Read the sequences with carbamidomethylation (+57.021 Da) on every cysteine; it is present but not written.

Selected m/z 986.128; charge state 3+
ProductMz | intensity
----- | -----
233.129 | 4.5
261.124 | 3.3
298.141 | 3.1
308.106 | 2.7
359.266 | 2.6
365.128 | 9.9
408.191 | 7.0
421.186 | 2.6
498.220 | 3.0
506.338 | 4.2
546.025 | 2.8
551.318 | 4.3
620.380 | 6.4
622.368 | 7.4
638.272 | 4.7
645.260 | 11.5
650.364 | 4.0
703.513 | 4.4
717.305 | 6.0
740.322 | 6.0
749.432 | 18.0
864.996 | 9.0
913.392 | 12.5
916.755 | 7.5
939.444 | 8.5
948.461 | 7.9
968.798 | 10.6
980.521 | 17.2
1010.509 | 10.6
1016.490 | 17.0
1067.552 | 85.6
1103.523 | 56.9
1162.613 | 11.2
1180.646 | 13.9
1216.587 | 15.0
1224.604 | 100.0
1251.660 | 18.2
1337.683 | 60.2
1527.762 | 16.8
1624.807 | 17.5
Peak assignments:
298.141: PEA internal
359.266: y3
365.128: b3
498.220: PEAAE internal
506.338: y4
620.380: y5
645.260: PEAAEM[Oxidation] internal
939.444: y17-H2O^2
948.461: y17^2
980.521: y8
1067.552: y9
1162.613: y10-H2O
1180.646: y10
1251.660: y11
1527.762: y13
Candidate: GFCFVEYASPEAAEM[Oxidation]ALSTMQNFVLK (90%)
Chemical formula: C132H198N30O41S3; Explained intensity: 36%; Backbone bonds with an ion: 10 of 25; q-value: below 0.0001; Order not shown by the fragments: G1-C3, F4-S9, P10-A13, E14-M15, T19-Q21, V24-K26

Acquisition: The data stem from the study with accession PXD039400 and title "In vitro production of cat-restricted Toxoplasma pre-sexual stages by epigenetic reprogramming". Species in the dataset: Homo sapiens and Toxoplasma gondii RH. Experimental condition: strain: RH AP2XII-1 mAID / AP2XI-2 mAID; material: infected human foreskin fibroblast cells; genotype: AP2XII-1 and AP2XI-2 conditional double knockdown (auxin-inducible degron); treatment: indole-3-acetic acid (AP2 depletion); time: 48 h; medium: DMEM with 10% fetal bovine serum. Peptides were generated by digestion with trypsin. The instrument was Q Exactive HF.